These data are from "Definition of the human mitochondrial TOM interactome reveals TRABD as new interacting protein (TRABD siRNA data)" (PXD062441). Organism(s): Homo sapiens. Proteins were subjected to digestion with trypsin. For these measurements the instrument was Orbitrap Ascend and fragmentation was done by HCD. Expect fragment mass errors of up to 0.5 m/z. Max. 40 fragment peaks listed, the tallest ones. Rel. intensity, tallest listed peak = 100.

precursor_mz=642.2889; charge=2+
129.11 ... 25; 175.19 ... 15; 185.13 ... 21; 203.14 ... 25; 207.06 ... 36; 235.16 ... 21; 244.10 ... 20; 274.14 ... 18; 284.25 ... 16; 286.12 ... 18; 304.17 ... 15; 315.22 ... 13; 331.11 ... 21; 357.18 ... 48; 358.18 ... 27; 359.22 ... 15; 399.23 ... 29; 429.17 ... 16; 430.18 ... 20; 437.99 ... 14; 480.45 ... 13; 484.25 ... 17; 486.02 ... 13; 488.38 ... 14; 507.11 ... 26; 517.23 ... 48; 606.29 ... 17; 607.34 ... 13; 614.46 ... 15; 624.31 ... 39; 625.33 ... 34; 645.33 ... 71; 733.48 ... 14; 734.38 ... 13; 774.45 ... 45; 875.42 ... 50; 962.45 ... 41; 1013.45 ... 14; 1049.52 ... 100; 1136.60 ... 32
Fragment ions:
185.13 y1+ +R[Label:13C(6)15N(4)]
430.18 y4+ +SAS
517.23 y5+ +S
645.33 y6+ +Q
774.45 y7+ +E
875.42 y8+ +T
962.45 y9+ +S
1049.52 y10+ +S
1136.60 y11+ +S
235.16 b2+ +FS
429.17 y8-H2O++
304.17 b3-H2O+
207.06 a2+
Best candidate: FSSSTEQSSASR[Label:13C(6)15N(4)]
Assignment confidence: almost certain, 99%
Formula: C44[13C]6H80N12[15N]4O23; Precursor mass error: -2.5 ppm; Bond coverage: 9 of 11; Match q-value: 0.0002; Residues whose order the peaks leave open: S9-S11